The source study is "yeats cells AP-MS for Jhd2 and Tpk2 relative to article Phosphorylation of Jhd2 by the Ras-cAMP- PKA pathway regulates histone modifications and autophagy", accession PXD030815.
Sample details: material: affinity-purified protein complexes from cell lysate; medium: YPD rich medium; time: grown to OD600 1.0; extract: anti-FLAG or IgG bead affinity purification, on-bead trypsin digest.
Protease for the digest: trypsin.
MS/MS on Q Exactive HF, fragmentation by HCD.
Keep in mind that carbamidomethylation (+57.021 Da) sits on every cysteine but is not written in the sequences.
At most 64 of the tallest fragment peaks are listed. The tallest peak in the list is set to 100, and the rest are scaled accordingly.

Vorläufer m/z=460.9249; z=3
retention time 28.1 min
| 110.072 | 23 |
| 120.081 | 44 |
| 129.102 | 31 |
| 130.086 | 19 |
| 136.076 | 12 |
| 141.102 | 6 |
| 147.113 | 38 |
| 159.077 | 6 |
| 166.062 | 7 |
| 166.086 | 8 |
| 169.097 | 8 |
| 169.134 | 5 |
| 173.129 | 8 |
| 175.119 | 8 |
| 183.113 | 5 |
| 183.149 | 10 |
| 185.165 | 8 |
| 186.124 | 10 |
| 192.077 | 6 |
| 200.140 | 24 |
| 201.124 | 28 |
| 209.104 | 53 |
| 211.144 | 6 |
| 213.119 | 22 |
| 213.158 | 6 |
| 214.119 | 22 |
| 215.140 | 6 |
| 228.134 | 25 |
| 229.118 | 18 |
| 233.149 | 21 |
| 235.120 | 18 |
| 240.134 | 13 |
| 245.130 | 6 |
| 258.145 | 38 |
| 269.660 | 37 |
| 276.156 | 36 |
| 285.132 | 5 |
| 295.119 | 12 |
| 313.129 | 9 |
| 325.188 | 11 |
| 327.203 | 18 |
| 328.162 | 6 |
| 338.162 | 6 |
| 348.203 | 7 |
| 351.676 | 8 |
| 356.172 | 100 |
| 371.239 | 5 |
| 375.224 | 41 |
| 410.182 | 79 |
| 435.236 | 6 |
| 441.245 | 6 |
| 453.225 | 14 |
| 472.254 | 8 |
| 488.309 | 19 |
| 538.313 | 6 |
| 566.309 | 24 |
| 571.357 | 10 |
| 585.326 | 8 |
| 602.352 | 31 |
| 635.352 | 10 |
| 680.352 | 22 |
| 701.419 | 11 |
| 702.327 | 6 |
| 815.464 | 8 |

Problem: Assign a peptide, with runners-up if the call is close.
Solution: AHFPINVNIVEK (confidence 99%)

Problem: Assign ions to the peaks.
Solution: imm. H at 110.072, imm. F at 120.081, y1-H2O+ at 129.102, y1-NH3+ at 130.086, y1+ at 147.113, internal PI-CO at 183.149, internal IV-CO at 185.165, internal NV-CO at 186.124, internal IN-CO at 200.140, internal VE-CO at 201.124, b2+ at 209.104, internal PI at 211.144, internal IV at 213.158, internal NV at 214.119, internal IN at 228.134, internal VE at 229.118, internal FP at 245.130, y2-H2O+ at 258.145, y2+ at 276.156, internal PIN at 325.188, internal INV at 327.203, internal NVN at 328.162, b3-H2O+ at 338.162, b3+ at 356.172, y3+ at 375.224, internal INVN at 441.245, b4+ at 453.225, internal FPIN at 472.254, y4+ at 488.309, a5+ at 538.313, b5+ at 566.309, y5-NH3+ at 585.326, y5+ at 602.352, b6+ at 680.352, y6+ at 701.419, y7+ at 815.464

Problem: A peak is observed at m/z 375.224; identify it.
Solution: The ion y3+ gives the peak at m/z 375.224; it corresponds to the last 3 residues (VEK), charge 1+.

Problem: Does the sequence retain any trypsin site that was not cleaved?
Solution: Zero.

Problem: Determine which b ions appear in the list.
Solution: b2, b3, b4, b5 and b6.

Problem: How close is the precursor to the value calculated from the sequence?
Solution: Calculated m/z: 460.9260; error: -2.4 ppm.